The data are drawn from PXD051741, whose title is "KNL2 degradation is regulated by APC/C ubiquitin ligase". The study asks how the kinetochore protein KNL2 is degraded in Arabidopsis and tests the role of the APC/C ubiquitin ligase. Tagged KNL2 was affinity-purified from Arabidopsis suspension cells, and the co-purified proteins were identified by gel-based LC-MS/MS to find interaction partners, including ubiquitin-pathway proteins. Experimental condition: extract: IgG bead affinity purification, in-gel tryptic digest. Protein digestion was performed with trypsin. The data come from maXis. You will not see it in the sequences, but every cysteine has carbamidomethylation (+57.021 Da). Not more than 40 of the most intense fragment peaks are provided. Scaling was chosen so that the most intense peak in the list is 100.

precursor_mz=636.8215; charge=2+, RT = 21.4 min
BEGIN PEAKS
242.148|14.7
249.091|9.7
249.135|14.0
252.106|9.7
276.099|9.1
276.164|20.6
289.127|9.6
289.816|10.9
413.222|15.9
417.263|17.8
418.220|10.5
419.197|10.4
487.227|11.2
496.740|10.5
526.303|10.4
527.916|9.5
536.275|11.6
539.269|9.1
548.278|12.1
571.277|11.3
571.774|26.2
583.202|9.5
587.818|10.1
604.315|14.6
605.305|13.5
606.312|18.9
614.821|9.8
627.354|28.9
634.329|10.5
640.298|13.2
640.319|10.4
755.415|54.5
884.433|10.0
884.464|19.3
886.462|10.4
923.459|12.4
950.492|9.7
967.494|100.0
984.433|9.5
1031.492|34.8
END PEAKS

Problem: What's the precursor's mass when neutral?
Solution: 1271.628 Da, which is the difference m/z − 1.00728 multiplied by 2.

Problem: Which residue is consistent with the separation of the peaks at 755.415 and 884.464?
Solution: Gap: 129.049 | Match: glutamate (E) | Residue mass: 129.043

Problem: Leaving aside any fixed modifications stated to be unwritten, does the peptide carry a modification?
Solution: Yes. Modification list: oxidation on M3.

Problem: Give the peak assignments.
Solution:
y2+	276.164
y3+	413.222
y4+	526.303
y5+	627.354
y6+	755.415
y7+	884.464
y8+	1031.492
b2+	242.148
y8-CH4SO+	967.494
y9-H2O++	571.277
y9-NH3++	571.774

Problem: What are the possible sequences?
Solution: LQM[Oxidation]EQTLHTR (99%)

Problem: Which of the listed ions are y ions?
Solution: y2, y3, y4, y5, y6, y7 and y8.

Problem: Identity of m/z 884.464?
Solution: The peak at m/z 884.464 belongs to y7+, i.e. the last 7 residues (EQTLHTR), charge 1+.

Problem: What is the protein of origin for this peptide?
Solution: Chaperone protein ClpC2, chloroplastic (CLPC2, Q9SXJ7), residues 621 to 630; the same sequence is also encoded elsewhere (other genes: 3).